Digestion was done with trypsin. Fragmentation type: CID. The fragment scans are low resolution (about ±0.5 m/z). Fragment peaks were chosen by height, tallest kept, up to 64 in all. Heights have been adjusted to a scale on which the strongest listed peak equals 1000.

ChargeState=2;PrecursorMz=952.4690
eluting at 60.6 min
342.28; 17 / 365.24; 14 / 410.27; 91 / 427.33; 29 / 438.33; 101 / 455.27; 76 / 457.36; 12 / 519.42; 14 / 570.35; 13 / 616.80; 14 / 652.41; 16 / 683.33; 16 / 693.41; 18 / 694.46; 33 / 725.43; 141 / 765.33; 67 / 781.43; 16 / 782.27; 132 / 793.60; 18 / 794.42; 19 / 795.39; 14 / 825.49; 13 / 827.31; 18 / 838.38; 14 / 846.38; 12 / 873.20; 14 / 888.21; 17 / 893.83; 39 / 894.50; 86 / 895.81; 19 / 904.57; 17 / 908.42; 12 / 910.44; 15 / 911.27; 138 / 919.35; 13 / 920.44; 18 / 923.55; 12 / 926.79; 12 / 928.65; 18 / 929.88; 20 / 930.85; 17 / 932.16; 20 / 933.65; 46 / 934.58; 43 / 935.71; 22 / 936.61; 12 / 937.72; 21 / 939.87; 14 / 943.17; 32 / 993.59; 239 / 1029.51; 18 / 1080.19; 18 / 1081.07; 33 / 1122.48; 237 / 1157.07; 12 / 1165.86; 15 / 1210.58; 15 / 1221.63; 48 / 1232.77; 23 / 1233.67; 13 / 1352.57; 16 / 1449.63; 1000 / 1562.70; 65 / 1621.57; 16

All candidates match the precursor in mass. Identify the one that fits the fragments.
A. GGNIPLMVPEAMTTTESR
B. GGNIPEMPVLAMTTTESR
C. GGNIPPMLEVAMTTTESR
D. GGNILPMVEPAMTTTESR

Answer D: GGNILPMVEPAMTTTESR. Tally of matched b and y ions: 13 for A, 9 for B, 9 for C and 18 for D.

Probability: 99%
Ions assigned: a5 427.33, b5-NH3 438.33, b5 455.27, y6 694.46, y13++ 725.43, b8-NH3 765.33, b8 782.27, b9-NH3 894.50, b9 911.27, y9 993.59, y10 1122.48, y11 1221.63, y13 1449.63, y14 1562.70